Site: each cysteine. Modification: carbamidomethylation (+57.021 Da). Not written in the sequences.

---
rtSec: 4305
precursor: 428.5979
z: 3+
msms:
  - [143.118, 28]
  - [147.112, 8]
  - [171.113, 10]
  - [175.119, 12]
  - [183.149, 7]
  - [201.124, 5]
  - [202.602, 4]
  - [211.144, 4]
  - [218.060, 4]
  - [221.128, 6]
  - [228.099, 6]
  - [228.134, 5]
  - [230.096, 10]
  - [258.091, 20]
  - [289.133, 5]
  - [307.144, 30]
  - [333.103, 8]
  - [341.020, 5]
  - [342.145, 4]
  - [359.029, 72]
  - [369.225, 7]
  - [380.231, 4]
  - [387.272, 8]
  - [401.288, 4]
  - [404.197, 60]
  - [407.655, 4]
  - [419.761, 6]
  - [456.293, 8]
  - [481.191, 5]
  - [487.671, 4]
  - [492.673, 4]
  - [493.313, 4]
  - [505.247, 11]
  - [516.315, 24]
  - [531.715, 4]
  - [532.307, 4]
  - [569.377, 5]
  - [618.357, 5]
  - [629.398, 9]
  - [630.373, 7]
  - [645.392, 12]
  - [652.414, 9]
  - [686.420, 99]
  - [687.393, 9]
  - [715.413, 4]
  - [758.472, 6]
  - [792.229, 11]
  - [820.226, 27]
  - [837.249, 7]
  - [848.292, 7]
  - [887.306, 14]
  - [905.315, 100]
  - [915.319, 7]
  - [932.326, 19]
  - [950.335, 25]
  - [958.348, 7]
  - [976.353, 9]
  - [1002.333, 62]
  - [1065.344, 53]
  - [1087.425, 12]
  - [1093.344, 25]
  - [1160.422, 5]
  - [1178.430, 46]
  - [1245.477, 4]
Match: RISVLAENIIR 85%
PTMs: none; Calculated monoisotopic mass: 1282.7721 Da; Explained intensity: 3%; Backbone bonds with an ion: 4 of 10; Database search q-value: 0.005
Assignments:
* 175.119 = y1
* 401.288 = y3
* 715.413 = y6
* 456.293 = b4
* 569.377 = b5

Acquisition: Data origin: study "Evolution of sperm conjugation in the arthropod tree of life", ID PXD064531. Conditions of this sample: organism: Cuerna striata; material: spermatostyles (pooled from several males); extract: SDS-PAGE gel slice, in-gel tryptic digest; fraction: gel slice 2. Digest: trypsin. Measurements were performed with Orbitrap Fusion Lumos as the instrument.